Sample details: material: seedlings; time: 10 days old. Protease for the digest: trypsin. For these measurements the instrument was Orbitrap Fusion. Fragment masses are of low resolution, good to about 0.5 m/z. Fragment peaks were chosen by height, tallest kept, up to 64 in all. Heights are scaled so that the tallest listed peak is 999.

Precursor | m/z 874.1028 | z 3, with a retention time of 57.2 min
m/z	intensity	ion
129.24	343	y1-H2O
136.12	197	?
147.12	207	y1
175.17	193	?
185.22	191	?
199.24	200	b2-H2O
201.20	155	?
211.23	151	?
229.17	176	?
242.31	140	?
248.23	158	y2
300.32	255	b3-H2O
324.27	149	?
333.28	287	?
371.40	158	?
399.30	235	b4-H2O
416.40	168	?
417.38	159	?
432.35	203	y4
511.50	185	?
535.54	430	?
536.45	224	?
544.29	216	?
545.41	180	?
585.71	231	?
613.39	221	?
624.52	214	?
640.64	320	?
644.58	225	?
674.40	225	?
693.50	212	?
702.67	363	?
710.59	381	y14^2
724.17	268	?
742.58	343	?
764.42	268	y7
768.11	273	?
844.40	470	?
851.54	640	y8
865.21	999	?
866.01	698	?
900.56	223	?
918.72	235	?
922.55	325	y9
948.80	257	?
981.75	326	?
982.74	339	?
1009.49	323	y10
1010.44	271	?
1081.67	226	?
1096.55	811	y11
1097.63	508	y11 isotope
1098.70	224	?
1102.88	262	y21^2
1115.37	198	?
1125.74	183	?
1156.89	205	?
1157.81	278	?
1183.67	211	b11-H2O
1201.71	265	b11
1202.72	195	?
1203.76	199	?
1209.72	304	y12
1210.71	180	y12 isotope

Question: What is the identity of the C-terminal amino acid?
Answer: Lysine (K).

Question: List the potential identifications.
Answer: ESTVQLKPC[Carbamidomethyl]GTPLLSSASC[Carbamidomethyl]GDALTK [99%]

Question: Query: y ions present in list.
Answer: y1, y2, y4, y7, y8, y9, y10, y11, y12, y14 and y21.

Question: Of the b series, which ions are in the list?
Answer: b11.

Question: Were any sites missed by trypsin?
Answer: There are none.

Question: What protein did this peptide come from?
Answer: Ubiquitin carboxyl-terminal hydrolase 5 (UBP5, O22207), residues 608 to 632 (other genes whose proteins hold it: 1).